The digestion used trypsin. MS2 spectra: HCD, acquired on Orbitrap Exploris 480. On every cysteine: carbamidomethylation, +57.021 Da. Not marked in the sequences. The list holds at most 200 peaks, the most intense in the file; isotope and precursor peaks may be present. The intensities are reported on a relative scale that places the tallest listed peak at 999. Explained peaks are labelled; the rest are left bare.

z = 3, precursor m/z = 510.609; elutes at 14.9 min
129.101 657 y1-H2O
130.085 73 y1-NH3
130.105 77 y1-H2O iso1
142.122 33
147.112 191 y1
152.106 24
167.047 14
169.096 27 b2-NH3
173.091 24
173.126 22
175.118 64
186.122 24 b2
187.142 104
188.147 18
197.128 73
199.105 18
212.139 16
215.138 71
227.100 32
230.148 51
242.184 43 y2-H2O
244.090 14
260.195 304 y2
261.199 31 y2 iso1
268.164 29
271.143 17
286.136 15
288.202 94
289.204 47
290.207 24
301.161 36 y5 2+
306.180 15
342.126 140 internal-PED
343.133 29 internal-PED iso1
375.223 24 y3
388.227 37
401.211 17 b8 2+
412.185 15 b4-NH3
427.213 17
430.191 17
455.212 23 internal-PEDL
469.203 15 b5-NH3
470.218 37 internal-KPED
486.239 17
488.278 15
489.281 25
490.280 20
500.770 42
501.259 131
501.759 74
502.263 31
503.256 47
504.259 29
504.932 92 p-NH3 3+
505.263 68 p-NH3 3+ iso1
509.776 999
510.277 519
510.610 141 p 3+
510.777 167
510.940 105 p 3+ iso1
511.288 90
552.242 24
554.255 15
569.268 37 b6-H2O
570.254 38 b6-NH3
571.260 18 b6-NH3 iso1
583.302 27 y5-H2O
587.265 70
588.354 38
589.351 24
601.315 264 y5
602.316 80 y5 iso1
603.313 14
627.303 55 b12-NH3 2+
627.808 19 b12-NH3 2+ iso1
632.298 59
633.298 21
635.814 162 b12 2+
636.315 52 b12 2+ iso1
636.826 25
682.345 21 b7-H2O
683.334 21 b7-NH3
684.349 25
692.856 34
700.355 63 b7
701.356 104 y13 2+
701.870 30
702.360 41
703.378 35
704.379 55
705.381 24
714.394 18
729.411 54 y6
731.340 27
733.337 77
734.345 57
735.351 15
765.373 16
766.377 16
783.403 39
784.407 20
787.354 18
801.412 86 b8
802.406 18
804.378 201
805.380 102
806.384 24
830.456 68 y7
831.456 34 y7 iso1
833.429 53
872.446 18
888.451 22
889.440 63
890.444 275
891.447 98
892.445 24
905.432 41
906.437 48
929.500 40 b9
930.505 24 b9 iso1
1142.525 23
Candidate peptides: {"KGNEGTITKPEDLK": "confident"}
Intensity explained: 41%
Bond coverage: 8 of 13
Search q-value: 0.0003
Measured neutral mass: 1528.805 Da